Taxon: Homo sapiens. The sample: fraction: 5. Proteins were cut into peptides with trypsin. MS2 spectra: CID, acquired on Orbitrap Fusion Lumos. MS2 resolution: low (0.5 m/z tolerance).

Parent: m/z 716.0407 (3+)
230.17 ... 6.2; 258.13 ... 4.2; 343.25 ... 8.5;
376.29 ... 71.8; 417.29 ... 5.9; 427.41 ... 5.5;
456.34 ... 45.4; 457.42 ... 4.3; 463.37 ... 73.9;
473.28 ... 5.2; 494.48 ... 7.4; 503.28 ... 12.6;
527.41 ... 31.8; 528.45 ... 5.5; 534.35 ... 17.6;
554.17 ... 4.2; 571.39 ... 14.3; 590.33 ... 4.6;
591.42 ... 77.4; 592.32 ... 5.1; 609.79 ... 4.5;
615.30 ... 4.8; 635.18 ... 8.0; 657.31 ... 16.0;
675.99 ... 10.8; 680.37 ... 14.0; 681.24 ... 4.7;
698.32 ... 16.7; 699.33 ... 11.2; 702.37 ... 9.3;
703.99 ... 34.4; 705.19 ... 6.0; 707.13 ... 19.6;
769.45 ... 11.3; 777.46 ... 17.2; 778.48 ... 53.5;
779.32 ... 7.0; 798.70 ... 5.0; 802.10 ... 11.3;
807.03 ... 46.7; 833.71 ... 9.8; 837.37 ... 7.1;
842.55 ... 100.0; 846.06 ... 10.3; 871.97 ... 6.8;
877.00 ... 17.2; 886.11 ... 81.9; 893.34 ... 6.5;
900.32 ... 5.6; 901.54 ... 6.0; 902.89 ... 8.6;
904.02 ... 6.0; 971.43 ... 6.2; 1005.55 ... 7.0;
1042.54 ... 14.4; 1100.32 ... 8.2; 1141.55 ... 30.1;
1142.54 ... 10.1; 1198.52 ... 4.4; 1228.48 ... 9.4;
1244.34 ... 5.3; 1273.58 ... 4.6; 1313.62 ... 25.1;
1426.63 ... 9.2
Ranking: {"(+229.16)-LIASYC(+47.98)NVGDIEGASK(+229.16)": "good, 90%"}
Intensity explained: 76% | Cleavages seen: 14 of 15 | Protein match: Leucine-rich PPR motif-containing protein, mitochondrial (LRPPRC, P42704) | Species: Homo sapiens | Measured neutral mass: 2145.100 Da | Order not shown by the fragments: S4-Y5
Fragment matches: 376.29 (y(1)), 463.37 (y(2)), 534.35 (y(3)), 591.42 (y(4)), 417.29 (y(6)^2), 1005.55 (y(8)), 503.28 (y(8)^2), 609.79 (y(10)^2), 846.06 (y(14)^2), 902.89 (y(15)^2), 343.25 (b(1)), 456.34 (b(2)), 527.41 (b(3)), 777.46 (b(5)), 1042.54 (b(7)), 1141.55 (b(8)), 571.39 (b(8)^2), 1198.52 (b(9)), 1313.62 (b(10)), 657.31 (b(10)^2), 1426.63 (b(11)), 778.48 (b(12)^2), 807.03 (b(13)^2), 842.55 (b(14)^2), 886.11 (b(15)^2), 702.37 (y(5)-H2O), 769.45 (b(12)-H2O^2), 877.00 (b(15)-H2O^2), 457.42 (b(2) isotope), 528.45 (b(3) isotope), 592.32 (y(4) isotope), 1142.54 (b(8) isotope)